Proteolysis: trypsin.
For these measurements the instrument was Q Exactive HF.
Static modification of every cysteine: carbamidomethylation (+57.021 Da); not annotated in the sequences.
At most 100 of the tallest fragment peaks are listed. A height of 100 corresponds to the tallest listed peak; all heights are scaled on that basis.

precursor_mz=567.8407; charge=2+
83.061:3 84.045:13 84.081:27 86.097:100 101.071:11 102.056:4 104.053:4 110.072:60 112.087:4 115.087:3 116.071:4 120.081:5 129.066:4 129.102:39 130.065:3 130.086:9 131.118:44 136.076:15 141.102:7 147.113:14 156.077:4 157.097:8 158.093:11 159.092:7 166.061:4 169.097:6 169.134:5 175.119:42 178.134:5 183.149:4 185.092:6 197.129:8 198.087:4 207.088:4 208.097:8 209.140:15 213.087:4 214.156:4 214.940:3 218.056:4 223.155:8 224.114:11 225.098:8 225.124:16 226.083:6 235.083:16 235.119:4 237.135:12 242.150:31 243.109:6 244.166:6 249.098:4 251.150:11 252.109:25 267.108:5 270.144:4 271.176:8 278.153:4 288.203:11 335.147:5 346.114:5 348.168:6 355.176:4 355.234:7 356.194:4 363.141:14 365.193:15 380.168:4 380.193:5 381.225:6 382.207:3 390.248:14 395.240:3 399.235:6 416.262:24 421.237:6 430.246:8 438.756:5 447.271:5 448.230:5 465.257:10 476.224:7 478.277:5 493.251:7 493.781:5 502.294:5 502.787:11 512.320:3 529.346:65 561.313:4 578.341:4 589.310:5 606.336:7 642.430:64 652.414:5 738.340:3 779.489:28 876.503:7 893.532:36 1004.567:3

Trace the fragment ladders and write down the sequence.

Precursor (2+) at m/z 567.8407: neutral mass 1133.667 Da.

The y-ion series, read from the C-terminus, with a start of 19.018 (water plus a proton):
y1 175.119: +156.101 = R
y2 288.203: +113.084 = L/I
y3 416.262: +128.059 = Q
y4 529.346: +113.084 = L/I
y5 642.430: +113.084 = L/I
y6 779.489: +137.059 = H
y7 893.532: +114.043 = N
From the last y ion to the intact peptide (MH+): 241.14 = a gap that may be L/I + Q (this step gives no order)

b series (read from the N-terminus; start 1.007, a proton):
b2 242.150: +241.143 = a gap that may be L/I + Q (this step gives no order)
b3 356.194: +114.044 = N
b4 493.251: +137.057 = H
b5 606.336: +113.085 = L/I

Partial sequence: [241.143 Da]NHLLQLR. Mass does not tell L from I, so L stands for either.

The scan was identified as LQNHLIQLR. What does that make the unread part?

Gap 241.143 -> LQ (241.143)
Whole peptide: calculated 1133.667 Da, measured 1133.667.

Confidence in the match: very strong, 99%
Fragment matches: Imm-Q-17 84.045 | Imm-L/I 86.097 | Imm-Q 101.071 | Imm-H 110.072 | Imm-R-17 112.087 | y1-17 158.093 | y1 175.119 | a2 214.156 | int HL-28 223.155 | int NH-28 224.114 | b2-17 225.124 | b2 242.150 | int QN 243.109 | int HL 251.150 | int NH 252.109 | y2-17 271.176 | y2 288.203 | int LIQ 355.234 | b3 356.194 | int NHL 365.193 | int QNH 380.168 | y6^2 390.248 | y3-17 399.235 | y3 416.262 | y7-17^2 438.756 | y7^2 447.271 | a4 465.257 | b4-17 476.224 | int NHLI 478.277 | b4 493.251 | y8-17^2 502.787 | y4-17 512.320 | y4 529.346 | a5 578.341 | b5-17 589.310 | b5 606.336 | y5 642.430 | y6 779.489 | y7-17 876.503 | y7 893.532 | y8-17 1004.567